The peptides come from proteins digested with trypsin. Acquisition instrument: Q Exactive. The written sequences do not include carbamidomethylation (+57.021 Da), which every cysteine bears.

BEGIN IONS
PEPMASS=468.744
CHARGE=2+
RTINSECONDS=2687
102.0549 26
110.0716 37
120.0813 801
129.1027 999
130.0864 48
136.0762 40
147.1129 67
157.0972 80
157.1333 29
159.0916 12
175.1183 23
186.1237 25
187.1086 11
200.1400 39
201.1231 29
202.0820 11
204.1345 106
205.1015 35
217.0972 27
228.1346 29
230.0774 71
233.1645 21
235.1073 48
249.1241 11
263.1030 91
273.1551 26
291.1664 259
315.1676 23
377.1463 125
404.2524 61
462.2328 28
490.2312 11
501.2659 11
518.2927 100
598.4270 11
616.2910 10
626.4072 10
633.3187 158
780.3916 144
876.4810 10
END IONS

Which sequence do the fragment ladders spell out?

Precursor record: m/z 468.744 | charge 2+ | neutral mass 935.473 Da.

y series | from C-terminus | start H2O + H+ (19.018):
y1 147.1129: +128.0951 = K
y2 204.1345: +57.0216 = G
y3 291.1664: +87.0319 = S
y4 404.2524: +113.0860 = L/I
y5 518.2927: +114.0403 = N
y6 633.3187: +115.0260 = D
y7 780.3916: +147.0729 = F
MH+ - last y ion: 156.09 = a gap consistent with R, or G + V

Sequence with mass gaps: [156.09]FDNLSGK. L stands for leucine or isoleucine, which have the same mass.

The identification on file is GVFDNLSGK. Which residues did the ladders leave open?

156.09 Da is GV, whose residues add up to 156.090.
The whole peptide comes to 935.471 Da, against 935.473 measured.

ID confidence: 0.99
Matched peaks: 147.1129 [y1]; 204.1345 [y2]; 291.1664 [y3]; 404.2524 [y4]; 518.2927 [y5]; 633.3187 [y6]; 780.3916 [y7]; 157.0972 [b2]; 130.0864 [y1-NH3]; 186.1237 [y2-H2O]; 187.1086 [y2-NH3]; 273.1551 [y3-H2O]; 501.2659 [y5-NH3]; 616.2910 [y6-NH3]; 129.1027 [a2]; 200.1400 [int NL-CO]; 201.1231 [int LS]; 202.0820 [int DN-CO]; 228.1346 [int NL]; 230.0774 [int DN]; 235.1073 [int FD-CO]; 263.1030 [int FD]; 315.1676 [int NLS]; 377.1463 [int FDN]; 490.2312 [int FDNL]; 120.0813 [imm F]